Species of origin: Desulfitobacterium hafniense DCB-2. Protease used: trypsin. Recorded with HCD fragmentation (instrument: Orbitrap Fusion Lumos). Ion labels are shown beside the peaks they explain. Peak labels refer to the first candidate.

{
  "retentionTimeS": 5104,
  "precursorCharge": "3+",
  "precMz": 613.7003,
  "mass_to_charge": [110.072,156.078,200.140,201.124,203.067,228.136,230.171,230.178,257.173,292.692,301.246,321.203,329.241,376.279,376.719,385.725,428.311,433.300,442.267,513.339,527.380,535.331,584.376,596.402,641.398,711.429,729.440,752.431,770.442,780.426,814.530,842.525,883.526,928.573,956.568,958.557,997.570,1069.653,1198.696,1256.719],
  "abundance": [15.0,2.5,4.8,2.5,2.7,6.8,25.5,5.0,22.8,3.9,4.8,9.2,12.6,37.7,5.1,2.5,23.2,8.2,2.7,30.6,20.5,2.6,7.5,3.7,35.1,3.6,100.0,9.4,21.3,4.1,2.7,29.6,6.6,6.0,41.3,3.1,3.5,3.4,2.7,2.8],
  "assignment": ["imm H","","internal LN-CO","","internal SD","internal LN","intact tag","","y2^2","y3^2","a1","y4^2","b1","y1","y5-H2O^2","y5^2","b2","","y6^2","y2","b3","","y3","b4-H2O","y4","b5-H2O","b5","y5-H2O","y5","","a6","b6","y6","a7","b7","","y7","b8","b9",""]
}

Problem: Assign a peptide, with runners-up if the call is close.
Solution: (tmt)-VVVSDLNLEGAHK(tmt)
Estimated confidence: near certain
Next best: n/a

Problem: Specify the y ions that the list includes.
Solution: y1, y2, y3, y4, y5, y6 and y7.

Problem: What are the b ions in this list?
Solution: b1, b2, b3, b5, b6, b7, b8 and b9.

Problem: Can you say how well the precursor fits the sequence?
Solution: Calculation gives m/z 613.6962, hence an error of +6.7 ppm.

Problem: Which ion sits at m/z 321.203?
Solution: m/z 321.203 is labelled y4^2, which refers to the last 4 residues (GAHK), charge 2+.